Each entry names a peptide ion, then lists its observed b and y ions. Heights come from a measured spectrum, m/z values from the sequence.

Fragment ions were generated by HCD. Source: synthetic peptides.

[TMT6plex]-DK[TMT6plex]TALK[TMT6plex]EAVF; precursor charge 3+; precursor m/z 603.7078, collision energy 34
166.086 / 47 y1
265.155 / 20 y2
345.197 / 100 b1
351.731 / 53 b2^2+
402.255 / 53 b3^2+
437.774 / 100 b4^2+
494.316 / 60 b5^2+
672.945 / 27 b6^2+
732.963 / 93 y9^2+
737.466 / 40 b7^2+
772.984 / 60 b8^2+
803.503 / 13 b3
822.492 / 40 y5
874.540 / 13 b4
935.576 / 27 y6
1006.613 / 20 y7
1107.661 / 13 y8

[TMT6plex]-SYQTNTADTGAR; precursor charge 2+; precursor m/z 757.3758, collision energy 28
175.119 / 12 y1
303.178 / 2 y3
317.202 / 12 b1
404.225 / 100 y4
480.266 / 7 b2
519.252 / 3 y5
590.289 / 2 y6
608.324 / 5 b3
691.337 / 3 y7
709.372 / 5 b4
805.380 / 3 y8
823.415 / 3 b5
906.428 / 4 y9
924.462 / 3 b6
995.500 / 3 b7
1034.486 / 4 y10
1110.526 / 44 b8
1197.549 / 3 y11
1211.574 / 2 b9
1339.633 / 4 b11

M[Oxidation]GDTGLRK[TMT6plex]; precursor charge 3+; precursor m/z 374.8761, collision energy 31
205.064 / 2 b2
266.692 / 10 y2^2+
320.091 / 1 b3
323.234 / 16 y3^2+
351.745 / 56 y4^2+
376.276 / 20 y1
402.269 / 100 y5^2+
459.782 / 24 y6^2+
488.293 / 58 y7^2+